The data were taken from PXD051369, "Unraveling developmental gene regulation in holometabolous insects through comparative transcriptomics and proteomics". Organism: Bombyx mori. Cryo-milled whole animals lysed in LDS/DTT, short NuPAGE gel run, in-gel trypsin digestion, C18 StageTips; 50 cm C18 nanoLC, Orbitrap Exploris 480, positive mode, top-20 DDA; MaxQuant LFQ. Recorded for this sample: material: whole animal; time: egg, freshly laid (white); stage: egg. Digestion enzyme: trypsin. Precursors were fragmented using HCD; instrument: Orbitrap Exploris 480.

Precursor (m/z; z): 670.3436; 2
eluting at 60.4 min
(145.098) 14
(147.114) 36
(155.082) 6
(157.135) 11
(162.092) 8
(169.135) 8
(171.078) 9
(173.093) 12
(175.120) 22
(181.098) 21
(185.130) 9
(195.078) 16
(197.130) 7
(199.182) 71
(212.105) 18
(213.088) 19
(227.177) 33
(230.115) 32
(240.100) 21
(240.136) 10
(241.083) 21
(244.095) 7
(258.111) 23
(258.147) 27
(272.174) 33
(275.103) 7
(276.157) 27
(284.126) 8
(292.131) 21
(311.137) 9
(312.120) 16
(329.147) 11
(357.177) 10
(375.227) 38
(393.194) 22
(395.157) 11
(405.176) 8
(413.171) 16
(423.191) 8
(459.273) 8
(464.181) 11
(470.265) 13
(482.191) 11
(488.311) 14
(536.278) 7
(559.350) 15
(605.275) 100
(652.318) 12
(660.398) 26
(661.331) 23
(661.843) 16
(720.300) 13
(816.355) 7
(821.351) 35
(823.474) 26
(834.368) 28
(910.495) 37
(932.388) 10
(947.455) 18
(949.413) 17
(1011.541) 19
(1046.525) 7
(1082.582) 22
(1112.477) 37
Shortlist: {"QEATSYTAIVEK": "confident"}
Mods: none
Molecular formula: C58H94N14O22
Calculated monoisotopic mass: 1338.6667 Da
Precursor error: +4.4 ppm
Bonds covered: 9 of 11
Protein: Enolase-phosphatase E1 (A0A8R2R8M9)
Residues: 1617-1628
Ions assigned:
147.114 → y1 +K
276.157 → y2 +E
375.227 → y3 +V
488.311 → y4 +I
559.350 → y5 +A
660.398 → y6 +T
910.495 → y8 +SY
1011.541 → y9 +T
1082.582 → y10 +A
258.111 → b2 +QE
329.147 → b3 +A
258.147 → y2-H2O
240.100 → b2-H2O
241.083 → b2-NH3
311.137 → b3-H2O
312.120 → b3-NH3
413.171 → b4-NH3
834.368 → b8-H2O
947.455 → b9-H2O
1046.525 → b10-H2O
230.115 → a2
423.191 → int. ATSY
Probable co-eluting peptide: LIYQTDPDMSR/2 at m/z 669.83, with y1 175.120, b2 227.177, y3 393.194, y5 605.275, y6 720.300, y7 821.351, y8 949.413, y9 1112.477